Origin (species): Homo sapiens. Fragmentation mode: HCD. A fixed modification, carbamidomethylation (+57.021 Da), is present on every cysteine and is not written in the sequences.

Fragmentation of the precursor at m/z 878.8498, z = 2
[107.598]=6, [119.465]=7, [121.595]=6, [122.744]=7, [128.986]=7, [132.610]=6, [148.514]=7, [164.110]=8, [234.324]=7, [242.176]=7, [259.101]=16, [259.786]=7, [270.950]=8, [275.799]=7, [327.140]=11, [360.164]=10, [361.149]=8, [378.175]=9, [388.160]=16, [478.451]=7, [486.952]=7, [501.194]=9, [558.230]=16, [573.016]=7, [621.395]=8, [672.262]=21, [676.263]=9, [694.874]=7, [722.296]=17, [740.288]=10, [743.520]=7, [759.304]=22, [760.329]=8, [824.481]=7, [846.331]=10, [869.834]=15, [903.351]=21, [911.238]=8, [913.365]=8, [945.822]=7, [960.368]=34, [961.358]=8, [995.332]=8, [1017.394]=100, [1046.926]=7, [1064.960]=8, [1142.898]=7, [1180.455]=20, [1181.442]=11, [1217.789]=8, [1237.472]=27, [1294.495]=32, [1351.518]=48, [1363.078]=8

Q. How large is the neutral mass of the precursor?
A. 1755.685 Da, calculated as (m/z − 1.00728) × 2.

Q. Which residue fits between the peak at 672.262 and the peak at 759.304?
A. That is a gap of 87.042, so it matches serine (S) (residue mass 87.032).

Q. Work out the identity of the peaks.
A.
- y4, 327.140
- y7 +GSS, 558.230
- y9 +GG, 672.262
- y10 +S, 759.304
- y11 +S, 846.331
- y12 +G, 903.351
- y13 +G, 960.368
- y14 +G, 1017.394
- y15 +Y, 1180.455
- y16 +G, 1237.472
- y17 +G, 1294.495
- y18 +G, 1351.518
- y18(2+), 676.263
- b4, 259.101
- b9, 740.288
- b5-H2O, 388.160
- b16-H2O, 1181.442
- p-H2O(2+), 869.834

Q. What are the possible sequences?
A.
* GGGSFGGGYGGGSSGGGSSGGGH (99%)

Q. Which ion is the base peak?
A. You are looking at y14 at m/z 1017.394, which corresponds to the last 14 residues (GGGSSGGGSSGGGH), charge 1+.

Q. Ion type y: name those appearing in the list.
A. y4, y7, y9, y10, y11, y12, y13, y14, y15, y16, y17 and y18.

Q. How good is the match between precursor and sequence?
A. By calculation the m/z is 878.8489, which means an error of +1.0 ppm.

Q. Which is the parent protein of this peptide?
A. Keratin, type I cytoskeletal 10 (KRT10, P13645), residues 465 to 487.